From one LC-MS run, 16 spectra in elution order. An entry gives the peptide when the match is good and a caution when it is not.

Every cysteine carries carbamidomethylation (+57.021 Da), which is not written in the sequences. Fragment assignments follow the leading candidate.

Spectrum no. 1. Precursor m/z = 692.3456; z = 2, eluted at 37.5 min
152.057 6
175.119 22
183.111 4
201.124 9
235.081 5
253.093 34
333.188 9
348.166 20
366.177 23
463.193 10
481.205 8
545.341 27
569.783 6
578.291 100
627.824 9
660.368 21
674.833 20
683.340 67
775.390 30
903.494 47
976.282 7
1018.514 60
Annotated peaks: 175.119 y1, 333.188 y3, 545.341 y5, 660.368 y6, 775.390 y7, 903.494 y8, 1018.514 y9, 578.291 y10²⁺, 627.824 y11²⁺, 366.177 b3, 481.205 b4, 569.783 y10-NH3²⁺, 348.166 b3-H2O, 463.193 b4-H2O, 201.124 a2, 683.340 precursor-H2O²⁺, 253.093 internal HD
Sequence: EVHDKDDLVASR (confidence 99%)
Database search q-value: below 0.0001
Source protein: Transcription elongation factor (SPO3133, Q5LNS0)
Precursor neutral mass: 1382.677 Da

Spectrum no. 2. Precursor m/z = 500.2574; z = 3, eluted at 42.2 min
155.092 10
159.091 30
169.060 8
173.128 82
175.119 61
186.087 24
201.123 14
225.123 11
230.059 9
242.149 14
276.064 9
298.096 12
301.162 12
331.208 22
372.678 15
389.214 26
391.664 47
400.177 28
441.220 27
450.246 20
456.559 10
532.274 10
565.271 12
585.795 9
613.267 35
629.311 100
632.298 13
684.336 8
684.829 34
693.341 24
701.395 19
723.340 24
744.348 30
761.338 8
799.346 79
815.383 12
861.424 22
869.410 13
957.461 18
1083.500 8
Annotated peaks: 175.119 y1, 389.214 y3, 632.298 y6, 761.338 y7, 957.461 y9, 585.795 y11²⁺, 629.311 y12²⁺, 693.341 y13²⁺, 242.149 b2, 684.336 y13-H2O²⁺, 684.829 y13-NH3²⁺, 225.123 b2-NH3, 301.162 internal SGR
Sequence: LQSGRPVEGADVDR (confidence 99%)
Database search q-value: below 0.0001
Source protein: PhoH-like protein (SPOA0006, Q5LLK3)
Precursor neutral mass: 1497.750 Da

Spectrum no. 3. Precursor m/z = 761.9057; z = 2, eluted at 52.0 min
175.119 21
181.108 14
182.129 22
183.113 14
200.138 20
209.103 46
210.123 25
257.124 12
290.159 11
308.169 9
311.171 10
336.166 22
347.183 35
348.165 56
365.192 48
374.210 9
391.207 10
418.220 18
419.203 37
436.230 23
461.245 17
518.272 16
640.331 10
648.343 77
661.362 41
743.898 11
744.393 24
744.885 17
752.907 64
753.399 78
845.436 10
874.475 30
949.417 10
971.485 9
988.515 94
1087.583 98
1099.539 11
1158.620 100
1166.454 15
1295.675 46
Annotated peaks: 175.119 y1, 374.210 y3, 461.245 y4, 661.362 y6, 874.475 y8, 988.515 y9, 1087.583 y10, 1158.620 y11, 1295.675 y12, 648.343 y12²⁺, 365.192 b3, 436.230 b4, 971.485 y9-NH3, 210.123 b2-H2O, 347.183 b3-H2O, 348.165 b3-NH3, 418.220 b4-H2O, 419.203 b4-NH3, 518.272 b5-NH3, 200.138 a2, 752.907 precursor-H2O²⁺, 753.399 precursor-NH3²⁺, 181.108 internal HA-CO, 209.103 internal HA, 308.169 internal VHA
Sequence: QVHAVNNVSLSAQR (confidence 99%)
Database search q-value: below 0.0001
Source protein: Oligopeptide/dipeptide ABC transporter, ATP-binding protein (SPO3778, Q5LLY7)
Precursor neutral mass: 1521.797 Da

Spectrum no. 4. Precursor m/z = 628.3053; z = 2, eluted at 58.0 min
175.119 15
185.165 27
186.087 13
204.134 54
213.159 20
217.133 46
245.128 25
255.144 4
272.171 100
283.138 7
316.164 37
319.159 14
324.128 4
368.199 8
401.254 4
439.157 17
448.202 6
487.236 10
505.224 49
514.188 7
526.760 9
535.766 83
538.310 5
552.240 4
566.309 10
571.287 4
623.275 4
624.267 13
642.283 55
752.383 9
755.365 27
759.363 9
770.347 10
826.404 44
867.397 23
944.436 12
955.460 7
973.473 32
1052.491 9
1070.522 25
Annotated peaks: 204.134 y2, 319.159 y3, 448.202 y4, 505.224 y5, 642.283 y6, 755.365 y7, 826.404 y8, 973.473 y9, 487.236 y9²⁺, 1070.522 y10, 535.766 y10²⁺, 571.287 y11²⁺, 186.087 b3, 283.138 b4, 624.267 y6-H2O, 955.460 y9-H2O, 526.760 y10-H2O²⁺, 255.144 a4, 217.133 internal PF-CO, 245.128 internal PF, 316.164 internal APF, 324.128 internal HGE, 439.157 internal HGED, 566.309 internal PFALH
Sequence: GGAPFALHGEDGK (confidence 99%)
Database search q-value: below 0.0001
Source protein: Uncharacterized protein (SPO0355, Q5LXD5)
Precursor neutral mass: 1254.596 Da

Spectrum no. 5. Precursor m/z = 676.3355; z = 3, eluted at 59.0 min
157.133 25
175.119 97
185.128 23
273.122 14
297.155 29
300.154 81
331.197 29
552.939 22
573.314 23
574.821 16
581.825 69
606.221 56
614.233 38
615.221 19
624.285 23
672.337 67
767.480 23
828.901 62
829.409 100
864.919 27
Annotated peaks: 175.119 y1, 672.337 y5, 624.285 y10²⁺, 828.901 y14²⁺, 185.128 b2, 300.154 b3, 273.122 y2-NH3, 157.133 a2, 297.155 internal APQ, 829.409 y14²⁺ isotope
Sequence: IADAPQALPEHPDPERDR (confidence 90%)
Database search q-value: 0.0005
Source protein: SURF1-like protein (SPO3072, Q5LNY1)
Precursor neutral mass: 2025.985 Da

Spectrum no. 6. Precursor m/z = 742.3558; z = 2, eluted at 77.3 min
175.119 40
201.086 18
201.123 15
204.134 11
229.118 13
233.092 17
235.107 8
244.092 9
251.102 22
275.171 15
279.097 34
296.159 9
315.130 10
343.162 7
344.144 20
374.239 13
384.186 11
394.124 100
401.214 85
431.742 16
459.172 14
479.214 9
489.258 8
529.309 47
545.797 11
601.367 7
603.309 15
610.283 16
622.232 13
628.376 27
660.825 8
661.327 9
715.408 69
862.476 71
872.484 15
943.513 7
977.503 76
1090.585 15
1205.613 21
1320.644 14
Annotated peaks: 175.119 y1, 401.214 y3, 529.309 y4, 628.376 y5, 715.408 y6, 862.476 y7, 431.742 y7²⁺, 977.503 y8, 489.258 y8²⁺, 1090.585 y9, 545.797 y9²⁺, 1205.613 y10, 603.309 y10²⁺, 1320.644 y11, 660.825 y11²⁺, 279.097 b2, 394.124 b3, 622.232 b5, 384.186 y3-NH3, 251.102 a2, 201.123 internal DL-CO, 229.118 internal DL, 235.107 internal FS, 344.144 internal DDL, 459.172 internal DDLD, 661.327 y11²⁺ isotope
Sequence: YDDLDFSVKPER (confidence 99%)
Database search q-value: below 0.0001
Source protein: 3-isopropylmalate dehydrogenase (leuB, Q5LWZ5)
Precursor neutral mass: 1482.697 Da

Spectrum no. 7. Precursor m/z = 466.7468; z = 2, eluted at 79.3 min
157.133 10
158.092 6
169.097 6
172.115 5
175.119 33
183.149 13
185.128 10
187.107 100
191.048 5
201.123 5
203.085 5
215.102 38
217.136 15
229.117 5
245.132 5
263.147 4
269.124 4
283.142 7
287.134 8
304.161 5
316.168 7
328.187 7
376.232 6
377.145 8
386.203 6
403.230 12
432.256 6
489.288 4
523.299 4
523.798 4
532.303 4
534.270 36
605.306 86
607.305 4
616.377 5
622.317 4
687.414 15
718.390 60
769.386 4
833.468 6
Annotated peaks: 175.119 y1, 304.161 y2, 403.230 y3, 534.270 y4, 605.306 y5, 718.390 y6, 215.102 b2, 328.187 b3, 158.092 y1-NH3, 287.134 y2-NH3, 386.203 y3-NH3, 187.107 a2, 157.133 internal IA-CO, 185.128 internal IA, 201.123 internal VE-CO, 203.085 internal AM, 229.117 internal VE, 316.168 internal IAM
Sequence: DVIAMVER (confidence 99%)
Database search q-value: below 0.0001
Source protein: Cobaltochelatase subunit CobT (SPO2855, Q5LPJ3)
Precursor neutral mass: 931.479 Da

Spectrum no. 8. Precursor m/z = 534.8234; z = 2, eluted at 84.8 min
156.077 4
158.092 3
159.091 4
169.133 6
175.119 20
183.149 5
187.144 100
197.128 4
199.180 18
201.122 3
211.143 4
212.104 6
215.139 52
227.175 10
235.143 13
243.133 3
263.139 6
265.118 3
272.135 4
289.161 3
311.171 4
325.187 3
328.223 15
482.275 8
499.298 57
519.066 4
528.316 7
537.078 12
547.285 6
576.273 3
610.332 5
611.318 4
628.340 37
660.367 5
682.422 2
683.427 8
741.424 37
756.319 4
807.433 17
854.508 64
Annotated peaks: 175.119 y1, 289.161 y2, 499.298 y4, 628.340 y5, 741.424 y6, 854.508 y7, 215.139 b2, 328.223 b3, 158.092 y1-NH3, 272.135 y2-NH3, 482.275 y4-NH3, 610.332 y5-H2O, 611.318 y5-NH3, 197.128 b2-H2O, 187.144 a2, 183.149 internal PL-CO, 199.180 internal IL-CO, 211.143 internal PL, 227.175 internal IL, 243.133 internal IE, 325.187 internal PLN
Sequence: TILIEPLNR (confidence 99%)
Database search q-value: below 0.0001
Source protein: Hydroxypyruvate isomerase, putative (SPO2563, Q5LQC9)
Precursor neutral mass: 1067.632 Da

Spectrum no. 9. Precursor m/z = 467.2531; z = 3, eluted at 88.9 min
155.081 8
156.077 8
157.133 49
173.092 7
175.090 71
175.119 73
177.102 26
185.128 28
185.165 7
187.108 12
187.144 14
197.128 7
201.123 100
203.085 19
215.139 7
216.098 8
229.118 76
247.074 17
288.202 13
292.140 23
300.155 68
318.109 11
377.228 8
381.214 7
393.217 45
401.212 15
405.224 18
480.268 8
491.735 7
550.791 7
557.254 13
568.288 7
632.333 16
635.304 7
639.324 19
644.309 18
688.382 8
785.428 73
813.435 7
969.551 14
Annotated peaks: 381.214 y3, 688.382 y6, 785.428 y7, 393.217 y7²⁺, 969.551 y9, 203.085 b2, 318.109 b3, 201.123 y2-NH3, 175.090 a2, 292.140 internal PGH, 300.155 internal DIA, 405.224 internal LPGH, 568.288 internal PGHLY, 639.324 internal PGHLYA
Sequence: AMDIALPGHLYAK (confidence 99%)
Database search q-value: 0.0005
Source protein: Mandelate racemase/muconate lactonizing enzyme, putative (SPO1594, Q5LT20)
Precursor neutral mass: 1398.737 Da

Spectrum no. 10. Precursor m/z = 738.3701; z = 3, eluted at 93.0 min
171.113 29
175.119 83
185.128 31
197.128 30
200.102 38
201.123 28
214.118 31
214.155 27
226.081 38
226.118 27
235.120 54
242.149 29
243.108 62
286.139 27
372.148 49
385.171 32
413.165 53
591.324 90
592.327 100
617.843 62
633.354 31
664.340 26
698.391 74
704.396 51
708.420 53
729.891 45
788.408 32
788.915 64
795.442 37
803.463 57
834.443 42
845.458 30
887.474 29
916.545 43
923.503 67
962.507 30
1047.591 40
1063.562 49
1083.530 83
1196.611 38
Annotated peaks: 175.119 y1, 708.420 y6, 795.442 y7, 923.503 y9, 1083.530 y10, 1196.611 y11, 243.108 b2, 372.148 b3, 226.081 b2-NH3
Sequence: NQEYVLAAQLCGASPSHVIR (confidence 90%)
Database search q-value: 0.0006
Source protein: Oligopeptide ABC transporter, permease protein (SPO0704, Q5LVJ7)
Precursor neutral mass: 2212.088 Da

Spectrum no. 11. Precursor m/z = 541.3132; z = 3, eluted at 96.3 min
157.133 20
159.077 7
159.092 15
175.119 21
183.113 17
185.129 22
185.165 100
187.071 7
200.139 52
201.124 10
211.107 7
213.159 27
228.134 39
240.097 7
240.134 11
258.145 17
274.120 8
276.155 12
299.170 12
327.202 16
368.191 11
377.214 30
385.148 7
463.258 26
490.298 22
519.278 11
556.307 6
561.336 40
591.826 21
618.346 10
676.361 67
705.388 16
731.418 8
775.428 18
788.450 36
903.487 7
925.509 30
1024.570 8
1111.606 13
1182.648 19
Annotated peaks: 276.155 y2, 519.278 y5, 618.346 y6, 788.450 y8, 925.509 y9, 463.258 y9²⁺, 1024.570 y10, 1111.606 y11, 556.307 y11²⁺, 1182.648 y12, 591.826 y12²⁺, 705.388 y14²⁺, 213.159 b2, 327.202 b3, 258.145 y2-H2O, 185.165 a2, 159.077 internal AS, 200.139 internal IN-CO, 228.134 internal IN, 299.170 internal NIA
Sequence: VINIASVHGLVGSVEK (confidence 99%)
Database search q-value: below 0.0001
Source protein: 3-hydroxybutyrate dehydrogenase, putative (SPO1015, Q5LUN8)
Precursor neutral mass: 1620.918 Da
Apparently also in the isolation window: LAESWEQVDALTTR, charge 3, m/z 540.27; its peaks: 175.119 y1, 185.129 b2, 377.214 y3, 490.298 y4, 561.336 y5, 676.361 y6, 775.428 y7, 903.487 y8

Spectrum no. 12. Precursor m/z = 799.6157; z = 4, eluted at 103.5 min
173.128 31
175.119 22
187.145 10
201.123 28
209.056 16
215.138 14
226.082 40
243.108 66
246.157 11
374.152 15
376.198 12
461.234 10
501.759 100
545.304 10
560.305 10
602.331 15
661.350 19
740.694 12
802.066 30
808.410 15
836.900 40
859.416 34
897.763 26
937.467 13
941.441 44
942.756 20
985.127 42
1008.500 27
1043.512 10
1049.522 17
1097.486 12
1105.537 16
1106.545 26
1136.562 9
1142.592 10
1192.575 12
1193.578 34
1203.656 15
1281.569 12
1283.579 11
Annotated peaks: 175.119 y1, 545.304 y4, 501.759 y7²⁺, 836.900 y13²⁺, 740.694 y17³⁺, 802.066 y19³⁺, 859.416 y21³⁺, 897.763 y22³⁺, 941.441 y23³⁺, 985.127 y24³⁺, 243.108 b2, 374.152 b3, 226.082 b2-NH3
Sequence: NQMMDGDAIYIRDPETVEDWRDEQLR (confidence 90%)
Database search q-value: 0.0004
Source protein: Methyltransferase, FkbM family (SPO2020, Q5LRV3)
Precursor neutral mass: 3194.434 Da
Apparently also in the isolation window: TVVADEELENYQAEFTVDQAK, charge 3, m/z 800.38; its peaks: 201.123 b2, 461.234 y4, 560.305 y5, 661.350 y6, 937.467 y8, 1008.500 y9, 1136.562 y10

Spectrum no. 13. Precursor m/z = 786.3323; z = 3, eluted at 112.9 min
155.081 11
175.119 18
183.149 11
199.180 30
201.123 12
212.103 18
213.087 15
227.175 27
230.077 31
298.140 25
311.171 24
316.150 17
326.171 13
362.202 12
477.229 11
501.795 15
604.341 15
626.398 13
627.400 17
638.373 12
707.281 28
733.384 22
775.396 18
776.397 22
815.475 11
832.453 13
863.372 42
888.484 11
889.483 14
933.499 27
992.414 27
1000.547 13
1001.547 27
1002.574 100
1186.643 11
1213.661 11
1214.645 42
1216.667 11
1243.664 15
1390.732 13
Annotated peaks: 362.202 y3, 477.229 y4, 707.281 y6, 863.372 y8, 992.414 y9
Sequence: VNDGPFEGFDGMVEGVDDDSQK (confidence 60%)
Precursor neutral mass: 2355.975 Da
Apparently also in the isolation window: DTVIEPNVVFGPGVTVESGATIR, charge 3, m/z 786.41; its peaks: 175.119 y1, 316.150 b3, 604.341 y6, 733.384 y7, 832.453 y8, 933.499 y9, 1186.643 y12, 1243.664 y13, 1390.732 y14

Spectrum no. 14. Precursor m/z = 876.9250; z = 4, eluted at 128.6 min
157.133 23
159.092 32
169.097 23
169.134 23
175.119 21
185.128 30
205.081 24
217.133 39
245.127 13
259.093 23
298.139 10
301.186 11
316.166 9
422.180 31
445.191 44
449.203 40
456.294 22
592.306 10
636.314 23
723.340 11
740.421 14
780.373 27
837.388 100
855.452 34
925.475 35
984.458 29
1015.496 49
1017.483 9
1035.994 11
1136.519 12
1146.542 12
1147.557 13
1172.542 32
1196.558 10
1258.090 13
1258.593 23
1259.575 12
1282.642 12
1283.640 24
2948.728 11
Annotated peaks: 205.081 y2, 449.203 y4, 1147.557 y21²⁺, 740.421 b6, 855.452 b7, 1015.496 b8, 1282.642 b11, 1258.090 b22²⁺, 316.166 internal PFA, 1258.593 b22²⁺ isotope
Sequence: RVEELIDCPVAMVSTSPEREDTILVTDPFAD (confidence 90%)
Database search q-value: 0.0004
Source protein: Adenylosuccinate synthetase (purA, Q5LTU4)
Precursor neutral mass: 3503.671 Da

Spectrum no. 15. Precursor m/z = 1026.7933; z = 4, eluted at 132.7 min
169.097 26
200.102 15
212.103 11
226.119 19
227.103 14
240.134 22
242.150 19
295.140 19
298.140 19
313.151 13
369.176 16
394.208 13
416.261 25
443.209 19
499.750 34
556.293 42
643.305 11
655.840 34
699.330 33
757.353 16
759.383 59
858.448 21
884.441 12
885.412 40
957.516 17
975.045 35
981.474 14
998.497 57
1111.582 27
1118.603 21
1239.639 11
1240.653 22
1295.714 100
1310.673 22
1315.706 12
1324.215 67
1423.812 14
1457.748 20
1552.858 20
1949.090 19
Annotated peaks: 416.261 y4, 759.383 y7, 858.448 y8, 957.516 y9, 1295.714 y13, 1423.812 y14, 1552.858 y15, 1949.090 y19, 975.045 y19²⁺, 1118.603 y22²⁺, 1324.215 y27²⁺, 212.103 b2, 757.353 b7, 885.412 b8, 998.497 b9, 1111.582 b10, 1239.639 b11, 1310.673 b12, 1457.748 b13, 1315.706 y27-NH3²⁺, 981.474 b9-NH3, 169.097 internal PA, 200.102 internal QA, 226.119 internal PAG, 240.134 internal PAA, 242.150 internal QL, 313.151 internal PAGS, 643.305 internal PPDAYV
Sequence: NPPDAYVQLIQAFPAGSVATDPVTVEKPAAVVVPMDLAGR (confidence 60%) / PNPDAYVQLIQAFPAGSVATDPVTVEKPAAVVVPMDLAGR (confidence 30%)
The peaks leave doubt about the order of one residue pair.
Precursor neutral mass: 4103.144 Da

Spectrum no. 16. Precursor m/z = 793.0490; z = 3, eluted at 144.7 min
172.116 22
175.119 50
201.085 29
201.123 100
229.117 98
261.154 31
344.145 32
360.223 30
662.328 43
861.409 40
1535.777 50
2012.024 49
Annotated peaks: 261.154 y2, 360.223 y3, 662.328 y6, 861.409 y8, 229.117 b2, 344.145 b3, 201.123 a2, 201.085 internal EA
Sequence: VEDLDLVEANEAFAAQACAVNK (confidence 90%)
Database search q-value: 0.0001
Source protein: Acetyl-CoA acetyltransferase (phbA, Q5LXA8)
Precursor neutral mass: 2376.125 Da

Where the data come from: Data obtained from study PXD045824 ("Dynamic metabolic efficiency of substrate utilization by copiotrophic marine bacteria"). Species in the dataset: Alteromonas macleodii and Ruegeria pomeroyi DSS-3. Two copiotrophic marine bacteria, Ruegeria pomeroyi DSS-3 and Alteromonas macleodii MIT1002, were grown in batch culture on glucose, acetate, or both at equal carbon equivalents. Growth, uptake, respiration and gene and protein expression were followed through the growth cycle to understand determinants of bacterial growth and carbon use efficiency. Proteomes of biological triplicates were measured by label-free LC-MS/MS. Sample conditions: strain: DSS-3; material: cells; medium: acetate. Protease: trypsin. Mass spectrometer used: Orbitrap Fusion.